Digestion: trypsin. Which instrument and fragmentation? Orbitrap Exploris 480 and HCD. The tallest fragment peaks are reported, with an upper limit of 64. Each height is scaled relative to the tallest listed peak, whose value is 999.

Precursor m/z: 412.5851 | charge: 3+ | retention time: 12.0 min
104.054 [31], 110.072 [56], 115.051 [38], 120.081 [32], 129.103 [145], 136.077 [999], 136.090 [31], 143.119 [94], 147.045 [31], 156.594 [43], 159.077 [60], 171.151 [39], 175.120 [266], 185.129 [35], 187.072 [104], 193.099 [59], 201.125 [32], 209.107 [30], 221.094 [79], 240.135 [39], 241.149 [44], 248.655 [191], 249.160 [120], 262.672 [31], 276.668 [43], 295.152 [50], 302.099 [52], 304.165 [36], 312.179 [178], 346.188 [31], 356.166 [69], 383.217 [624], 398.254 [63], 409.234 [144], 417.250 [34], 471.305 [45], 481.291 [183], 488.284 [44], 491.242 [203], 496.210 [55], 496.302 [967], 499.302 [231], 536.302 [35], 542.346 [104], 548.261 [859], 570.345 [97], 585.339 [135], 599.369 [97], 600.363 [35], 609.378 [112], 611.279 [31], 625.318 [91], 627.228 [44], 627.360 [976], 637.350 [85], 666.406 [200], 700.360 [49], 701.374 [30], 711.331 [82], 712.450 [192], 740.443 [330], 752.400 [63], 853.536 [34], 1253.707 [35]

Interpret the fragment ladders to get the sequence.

Converting the precursor at m/z 412.5851 (3+) to neutral mass gives 1234.733 Da.

In the y series, reading runs from the C-terminus and begins at water plus a proton (19.018):
y1 175.120: +156.102 = R
y2 312.179: +137.059 = H
y3 383.217: +71.038 = A
y4 496.302: +113.085 = L/I
y6 666.406: +170.104 = a gap, perhaps A + V, or G + L/I
Step from the final y ion to the whole peptide (MH+): 569.33 = an unread stretch

With a proton (1.007) as the starting point, the b ladder from the N-terminus reads:
b? 398.254: +397.247 = an unread stretch
b? 499.302: +101.048 = T
b? 570.345: +71.043 = A
b? 627.360: +57.015 = G
b? 740.443: +113.083 = L/I
b? 853.536: +113.093 = L/I
From the end of the b ladder to the whole peptide (MH+, less water): 364.19 = an unread stretch

These singly charged ions give only part of the sequence: [397.247 Da]TAGLLAHR. Each L may be isoleucine.

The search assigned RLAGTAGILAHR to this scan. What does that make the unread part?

397.247 = RLAG (calculated 397.244)
The peptide's calculated mass is 1234.726 Da.

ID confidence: firm, 99%
Ions assigned:
175.12  y1
312.18  y2
156.59  y2^2
383.22  y3
496.30  y4
248.66  y4^2
666.41  y6
398.25  b4
499.30  b5
570.35  b6
627.36  b7
740.44  b8
853.54  b9
295.15  y2-17
481.29  b5-18
241.15  b5-18^2
276.67  b6-18^2
471.31  a5
542.35  a6
599.37  a7
712.45  a8
159.08  internal-GT
185.13  internal-LA
209.11  internal-AH
110.07  imm(H)